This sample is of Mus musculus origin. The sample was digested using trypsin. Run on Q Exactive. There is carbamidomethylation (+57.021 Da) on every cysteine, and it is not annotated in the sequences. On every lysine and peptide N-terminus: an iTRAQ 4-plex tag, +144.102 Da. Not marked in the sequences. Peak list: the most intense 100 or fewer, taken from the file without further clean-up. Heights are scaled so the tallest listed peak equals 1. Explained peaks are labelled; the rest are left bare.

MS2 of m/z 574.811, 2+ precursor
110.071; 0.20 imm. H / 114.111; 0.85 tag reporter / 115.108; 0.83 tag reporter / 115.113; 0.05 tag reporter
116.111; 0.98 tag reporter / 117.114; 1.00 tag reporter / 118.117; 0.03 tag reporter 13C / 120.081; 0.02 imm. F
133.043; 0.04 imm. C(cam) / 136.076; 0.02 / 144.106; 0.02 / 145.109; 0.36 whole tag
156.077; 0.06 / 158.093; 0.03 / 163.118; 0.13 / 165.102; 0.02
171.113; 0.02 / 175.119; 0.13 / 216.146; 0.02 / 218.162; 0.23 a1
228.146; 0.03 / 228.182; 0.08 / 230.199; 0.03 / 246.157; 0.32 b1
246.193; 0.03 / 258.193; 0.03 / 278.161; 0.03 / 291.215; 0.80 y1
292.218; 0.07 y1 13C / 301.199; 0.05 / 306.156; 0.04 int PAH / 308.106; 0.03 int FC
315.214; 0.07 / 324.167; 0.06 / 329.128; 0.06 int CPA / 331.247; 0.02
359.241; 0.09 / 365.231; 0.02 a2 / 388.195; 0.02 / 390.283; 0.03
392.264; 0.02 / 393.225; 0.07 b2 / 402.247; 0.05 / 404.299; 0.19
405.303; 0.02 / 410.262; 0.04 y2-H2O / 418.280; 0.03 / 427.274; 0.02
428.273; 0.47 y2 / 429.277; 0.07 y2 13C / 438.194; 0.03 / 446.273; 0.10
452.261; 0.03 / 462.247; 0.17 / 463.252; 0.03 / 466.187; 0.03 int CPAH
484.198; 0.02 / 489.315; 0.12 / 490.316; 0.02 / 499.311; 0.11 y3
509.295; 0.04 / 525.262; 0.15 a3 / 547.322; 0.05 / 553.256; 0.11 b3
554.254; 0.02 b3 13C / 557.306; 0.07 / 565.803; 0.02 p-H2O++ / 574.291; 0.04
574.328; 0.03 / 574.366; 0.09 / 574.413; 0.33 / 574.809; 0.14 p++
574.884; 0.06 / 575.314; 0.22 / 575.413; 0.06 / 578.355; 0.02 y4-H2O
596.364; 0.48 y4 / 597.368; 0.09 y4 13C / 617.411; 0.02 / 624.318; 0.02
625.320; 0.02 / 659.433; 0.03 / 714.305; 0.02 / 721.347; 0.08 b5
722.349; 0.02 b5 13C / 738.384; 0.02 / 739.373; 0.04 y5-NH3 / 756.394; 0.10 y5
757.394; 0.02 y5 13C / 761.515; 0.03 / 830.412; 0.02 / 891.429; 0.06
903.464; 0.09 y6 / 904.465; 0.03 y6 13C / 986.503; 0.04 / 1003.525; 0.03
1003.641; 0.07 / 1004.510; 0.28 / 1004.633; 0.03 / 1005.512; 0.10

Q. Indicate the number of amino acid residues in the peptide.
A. Length: 7 residues.

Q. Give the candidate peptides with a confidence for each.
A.
* TFCPAHK 99%